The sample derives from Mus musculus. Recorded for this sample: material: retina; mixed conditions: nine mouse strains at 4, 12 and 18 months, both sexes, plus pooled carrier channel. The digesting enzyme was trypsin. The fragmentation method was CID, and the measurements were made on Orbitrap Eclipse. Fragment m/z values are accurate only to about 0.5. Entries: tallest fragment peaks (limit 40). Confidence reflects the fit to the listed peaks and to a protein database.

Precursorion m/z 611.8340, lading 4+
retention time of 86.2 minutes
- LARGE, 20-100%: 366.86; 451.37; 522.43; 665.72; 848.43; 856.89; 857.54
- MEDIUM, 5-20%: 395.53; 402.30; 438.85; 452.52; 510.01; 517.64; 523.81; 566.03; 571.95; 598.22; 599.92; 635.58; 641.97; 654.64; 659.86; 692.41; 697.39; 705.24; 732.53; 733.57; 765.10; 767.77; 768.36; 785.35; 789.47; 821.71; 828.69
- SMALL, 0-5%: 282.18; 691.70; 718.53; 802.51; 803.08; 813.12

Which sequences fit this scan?
[TMTpro]-IVSNASC[Carbamidomethyl]TTNC[Carbamidomethyl]LSPLAK[TMTpro]
Reliability: 0.99

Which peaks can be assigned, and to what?
366.86 (y4(2+)), 395.53 (b5(2+)), 438.85 (b6(2+)), 451.37 (y1), 452.52 (y1 M+1), 522.43 (y2), 635.58 (y3), 654.64 (y9(2+)), 705.24 (y10(2+)), 718.53 (b4), 732.53 (y4), 733.57 (y4 M+1), 785.35 (y11(2+)), 789.47 (b5), 802.51 (y5-17), 828.69 (y12(2+)), 856.89 (b13(2+))